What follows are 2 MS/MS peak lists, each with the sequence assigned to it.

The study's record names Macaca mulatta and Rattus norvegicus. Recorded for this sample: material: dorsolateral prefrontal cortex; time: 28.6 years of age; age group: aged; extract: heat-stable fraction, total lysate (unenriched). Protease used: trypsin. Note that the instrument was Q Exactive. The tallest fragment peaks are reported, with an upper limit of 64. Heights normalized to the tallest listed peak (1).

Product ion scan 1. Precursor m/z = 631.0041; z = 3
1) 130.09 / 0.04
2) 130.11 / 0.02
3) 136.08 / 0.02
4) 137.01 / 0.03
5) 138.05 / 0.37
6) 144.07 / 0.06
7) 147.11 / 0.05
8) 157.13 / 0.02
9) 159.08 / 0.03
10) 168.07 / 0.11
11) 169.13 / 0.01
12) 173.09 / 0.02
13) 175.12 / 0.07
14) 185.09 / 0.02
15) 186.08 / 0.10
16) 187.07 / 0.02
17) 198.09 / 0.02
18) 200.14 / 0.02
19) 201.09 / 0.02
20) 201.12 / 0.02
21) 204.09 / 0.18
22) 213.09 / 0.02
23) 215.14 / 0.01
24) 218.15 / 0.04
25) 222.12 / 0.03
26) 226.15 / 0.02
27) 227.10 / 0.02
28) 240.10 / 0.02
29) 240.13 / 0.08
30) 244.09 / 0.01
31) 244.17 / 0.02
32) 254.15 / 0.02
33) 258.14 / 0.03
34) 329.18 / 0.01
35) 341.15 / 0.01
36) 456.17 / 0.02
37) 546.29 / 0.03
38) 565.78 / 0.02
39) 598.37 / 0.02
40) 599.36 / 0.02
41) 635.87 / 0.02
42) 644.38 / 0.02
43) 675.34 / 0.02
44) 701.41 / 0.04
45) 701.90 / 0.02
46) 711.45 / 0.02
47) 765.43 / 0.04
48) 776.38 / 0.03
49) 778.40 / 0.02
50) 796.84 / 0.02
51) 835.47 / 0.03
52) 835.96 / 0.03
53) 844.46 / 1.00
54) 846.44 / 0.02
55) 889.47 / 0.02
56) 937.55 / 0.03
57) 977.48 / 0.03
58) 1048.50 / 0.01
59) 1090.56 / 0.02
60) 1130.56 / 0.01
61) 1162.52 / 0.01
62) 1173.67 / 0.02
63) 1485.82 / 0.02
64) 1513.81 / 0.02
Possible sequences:
* AS[Glycan:O-HexNAc1]GAGGPPRPEIPVGAVR (prob. 90%)
Labelled peaks:
- ox HexNAc fragment, 138.05
- ox HexNAc fragment, 144.07
- b2, 159.08
- ox HexNAc-2H2O, 168.07
- y1, 175.12
- ox HexNAc-H2O, 186.08
- b3-H2O, 198.09
- ox HexNAc, 204.09
- int(PE), 227.10
- int(PVG), 254.15
- y6, 598.37
- y12-NH3^2+, 635.87
- y12^2+, 644.38
- y14^2+, 701.41
- y7, 711.45
- y16^2+, 765.43
- Y0^2+, 844.46
- y9, 937.55
- b11, 977.48
- b12, 1090.56
- y11-NH3, 1173.67
- a17, 1485.82
- b17, 1513.81

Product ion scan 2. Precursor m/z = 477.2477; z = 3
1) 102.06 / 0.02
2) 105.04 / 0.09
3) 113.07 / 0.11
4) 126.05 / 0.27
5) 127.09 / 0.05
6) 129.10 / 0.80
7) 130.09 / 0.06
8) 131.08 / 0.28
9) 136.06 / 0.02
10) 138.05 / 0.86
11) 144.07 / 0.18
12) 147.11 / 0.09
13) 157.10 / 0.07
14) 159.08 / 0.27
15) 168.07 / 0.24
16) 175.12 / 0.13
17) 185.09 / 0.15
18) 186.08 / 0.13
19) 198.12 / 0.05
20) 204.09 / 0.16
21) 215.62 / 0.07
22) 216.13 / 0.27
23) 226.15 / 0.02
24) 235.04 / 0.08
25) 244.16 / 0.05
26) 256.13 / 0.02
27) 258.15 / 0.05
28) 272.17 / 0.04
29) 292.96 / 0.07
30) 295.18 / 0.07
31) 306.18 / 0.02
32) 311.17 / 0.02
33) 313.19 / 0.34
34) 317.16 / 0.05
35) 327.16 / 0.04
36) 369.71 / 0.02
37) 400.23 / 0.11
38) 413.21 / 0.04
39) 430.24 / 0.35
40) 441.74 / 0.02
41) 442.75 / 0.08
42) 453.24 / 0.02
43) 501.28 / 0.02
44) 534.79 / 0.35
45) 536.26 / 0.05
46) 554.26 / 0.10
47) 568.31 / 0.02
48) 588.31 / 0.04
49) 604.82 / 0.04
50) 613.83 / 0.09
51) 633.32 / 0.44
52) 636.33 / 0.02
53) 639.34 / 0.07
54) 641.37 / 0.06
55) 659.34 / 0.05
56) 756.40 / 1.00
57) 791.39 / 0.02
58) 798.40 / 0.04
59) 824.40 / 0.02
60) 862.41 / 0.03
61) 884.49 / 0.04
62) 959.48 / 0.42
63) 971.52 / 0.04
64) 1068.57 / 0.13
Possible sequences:
* ASPSKPASAPASR and O-linked sugar of composition HexNAc1 (+203.079 Da), position not fixed by the fragments (prob. 90%)
Labelled peaks:
- a2, 131.08
- ox HexNAc fragment, 138.05
- ox HexNAc fragment, 144.07
- int(SP-CO), 157.10
- b2, 159.08
- ox HexNAc-2H2O, 168.07
- y1, 175.12
- int(SP), 185.09
- ox HexNAc-H2O, 186.08
- int(SK-H2O), 198.12
- ox HexNAc, 204.09
- y4^2+, 215.62
- int(SK), 216.13
- int(KP), 226.15
- b3, 256.13
- int(PSK-H2O), 295.18
- b7-H2O^2+, 311.17
- int(PSK), 313.19
- int(PASA), 327.16
- y4-NH3, 413.21
- y4, 430.24
- y9^2+, 442.75
- b5-H2O, 453.24
- y5, 501.28
- y11^2+, 534.79
- b6, 568.31
- y6, 588.31
- Y0^2+, 613.83
- b7, 639.34
- y7, 659.34
- y8, 756.40
- y9, 884.49
- y10, 971.52
- y11, 1068.57